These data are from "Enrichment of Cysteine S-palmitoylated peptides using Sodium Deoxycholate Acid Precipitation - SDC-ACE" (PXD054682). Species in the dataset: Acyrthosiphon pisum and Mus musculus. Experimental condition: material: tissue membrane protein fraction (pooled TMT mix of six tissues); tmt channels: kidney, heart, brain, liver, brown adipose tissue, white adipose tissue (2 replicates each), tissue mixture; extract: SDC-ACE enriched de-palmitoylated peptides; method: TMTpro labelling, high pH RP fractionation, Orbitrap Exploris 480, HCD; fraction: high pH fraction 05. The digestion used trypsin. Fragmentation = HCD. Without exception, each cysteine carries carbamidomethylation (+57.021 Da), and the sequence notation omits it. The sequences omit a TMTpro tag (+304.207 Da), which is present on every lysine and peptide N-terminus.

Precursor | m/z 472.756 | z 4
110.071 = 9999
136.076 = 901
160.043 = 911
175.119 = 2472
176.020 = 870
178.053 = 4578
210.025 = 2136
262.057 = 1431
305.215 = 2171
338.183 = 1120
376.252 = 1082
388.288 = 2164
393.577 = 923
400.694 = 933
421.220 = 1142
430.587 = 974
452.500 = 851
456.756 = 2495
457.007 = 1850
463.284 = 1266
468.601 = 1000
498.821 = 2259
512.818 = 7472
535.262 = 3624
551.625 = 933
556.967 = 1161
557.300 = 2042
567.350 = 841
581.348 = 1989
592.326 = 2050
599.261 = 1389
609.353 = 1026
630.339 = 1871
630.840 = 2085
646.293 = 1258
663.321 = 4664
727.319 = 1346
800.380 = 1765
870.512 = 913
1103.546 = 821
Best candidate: ASEKHQNM[+15.9949]YR [very high, 99%]
Chemical formula: C68[13C]14H132N20[15N]4O24S
Cleavages seen: 9 of 9
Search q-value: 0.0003
From protein: Carnitine O-palmitoyltransferase 1, muscle isoform (Cpt1b, Q924X2)
Protein positions: 636-645
Organism: Mus musculus
Observed mass: 1886.995 Da
Residues the ladder does not order: none
Labelled peaks: 110.071 H immonium, 136.076 Y immonium, 175.119 y1, 305.215 whole tag, 338.183 y2, 376.252 b1, 421.220 y3-64, 430.587 b6^3, 456.756 p-64^4, 457.007 p-64^4+i, 463.284 b2, 468.601 b7^3, 512.818 b4^2, 535.262 y4-64, 581.348 b5^2, 592.326 b3, 599.261 y4, 663.321 y5-64, 727.319 y5, 800.380 y6-64